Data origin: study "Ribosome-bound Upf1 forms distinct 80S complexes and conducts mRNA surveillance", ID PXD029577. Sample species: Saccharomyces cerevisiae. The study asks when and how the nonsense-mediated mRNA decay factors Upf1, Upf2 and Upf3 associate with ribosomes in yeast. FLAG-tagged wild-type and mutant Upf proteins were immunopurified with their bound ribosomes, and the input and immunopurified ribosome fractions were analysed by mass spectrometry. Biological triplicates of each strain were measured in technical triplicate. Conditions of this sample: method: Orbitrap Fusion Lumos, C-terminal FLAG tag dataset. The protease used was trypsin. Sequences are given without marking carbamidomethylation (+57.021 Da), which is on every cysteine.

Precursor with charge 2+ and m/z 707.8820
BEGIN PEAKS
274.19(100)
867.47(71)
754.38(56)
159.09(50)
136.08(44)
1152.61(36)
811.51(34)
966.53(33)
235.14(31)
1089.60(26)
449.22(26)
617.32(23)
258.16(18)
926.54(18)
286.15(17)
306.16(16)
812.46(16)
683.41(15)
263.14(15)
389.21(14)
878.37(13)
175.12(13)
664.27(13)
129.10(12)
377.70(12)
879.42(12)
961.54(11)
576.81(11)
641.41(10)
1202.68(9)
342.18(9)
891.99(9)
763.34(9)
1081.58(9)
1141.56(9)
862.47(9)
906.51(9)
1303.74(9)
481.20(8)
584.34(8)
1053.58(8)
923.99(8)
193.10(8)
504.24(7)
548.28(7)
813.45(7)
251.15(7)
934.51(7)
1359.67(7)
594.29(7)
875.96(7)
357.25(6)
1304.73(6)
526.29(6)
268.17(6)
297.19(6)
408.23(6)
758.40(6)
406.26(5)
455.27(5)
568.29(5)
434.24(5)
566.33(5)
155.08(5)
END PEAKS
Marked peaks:
imm Y	136.08
imm W	159.09
y1	175.12
a2	235.14
int. LH	251.15
int. VW-CO	258.16
b2	263.14
y2	274.19
int. VW	286.15
y6++	377.70
y3	389.21
y7++	434.24
b3	449.22
int. HLDD	481.20
y4	504.24
b4	548.28
y9-NH3++	568.29
y9++	576.81
y5	617.32
y6	754.38
y7	867.47
y8	966.53
b9	1141.56
y9	1152.61
Best candidate: YVWVLHLDDVR
Conf.: 90%
Precursor mass error: +6.3 ppm
Explained intensity: 61%
Cleavages seen: 9 of 10
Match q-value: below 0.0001
Protein: Ribosome assembly factor MRT4 (MRT4, P33201)
Protein positions: 39-49
Taxon: Saccharomyces cerevisiae
Neutral mass: 1413.749 Da
Order taken from the database: Y1-V2